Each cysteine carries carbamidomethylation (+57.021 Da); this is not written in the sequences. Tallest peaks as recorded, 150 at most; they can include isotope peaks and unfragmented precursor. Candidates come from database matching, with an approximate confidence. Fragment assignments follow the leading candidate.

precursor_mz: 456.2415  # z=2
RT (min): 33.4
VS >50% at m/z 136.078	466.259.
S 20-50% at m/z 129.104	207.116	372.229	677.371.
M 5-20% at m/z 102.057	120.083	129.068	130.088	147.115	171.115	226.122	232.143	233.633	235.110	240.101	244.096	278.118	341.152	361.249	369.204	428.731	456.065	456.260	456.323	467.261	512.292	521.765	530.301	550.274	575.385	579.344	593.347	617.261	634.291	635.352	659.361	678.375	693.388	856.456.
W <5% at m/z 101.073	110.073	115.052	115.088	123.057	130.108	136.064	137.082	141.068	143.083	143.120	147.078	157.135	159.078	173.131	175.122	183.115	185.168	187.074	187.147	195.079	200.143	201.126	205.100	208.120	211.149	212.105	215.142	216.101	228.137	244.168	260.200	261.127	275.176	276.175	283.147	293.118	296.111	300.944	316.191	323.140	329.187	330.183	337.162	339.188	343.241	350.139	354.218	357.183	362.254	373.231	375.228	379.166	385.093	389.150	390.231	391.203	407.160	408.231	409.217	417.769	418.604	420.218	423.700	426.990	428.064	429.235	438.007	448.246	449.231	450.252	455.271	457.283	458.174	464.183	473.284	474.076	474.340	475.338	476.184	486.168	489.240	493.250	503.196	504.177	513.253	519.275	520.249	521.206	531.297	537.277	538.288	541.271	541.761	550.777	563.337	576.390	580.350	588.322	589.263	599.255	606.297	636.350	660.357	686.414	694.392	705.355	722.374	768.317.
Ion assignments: 147.12 [y1] | 275.18 [y2] | 372.23 [y3] | 530.30 [y5] | 677.37 [y6] | 339.19 [y6^2] | 235.11 [b2] | 129.10 [y1-H2O] | 130.09 [y1-NH3] | 354.22 [y3-H2O] | 455.27 [y4-H2O] | 228.14 [y4-H2O^2] | 512.29 [y5-H2O] | 659.36 [y6-H2O] | 330.18 [y6-H2O^2] | 207.12 [a2] | 101.07 [Q immonium] | 120.08 [F immonium] | 136.08 [Y immonium] | 130.11 [y1-H2O iso1] | 137.08 [Y immonium iso1] | 208.12 [a2 iso1] | 373.23 [y3 iso1] | 678.38 [y6 iso1]
Best hit: AYFGTPQK
Confidence: probable
Not ruled out: none
Chemical formula: C43H62N10O12 | Bonds covered: 5 of 7

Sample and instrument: Recorded for this sample: material: bacterial cells; medium: meat simulation medium; time: exponential growth phase. For digestion, trypsin was used. Instrument: Q Exactive HF-X (fragmentation by HCD).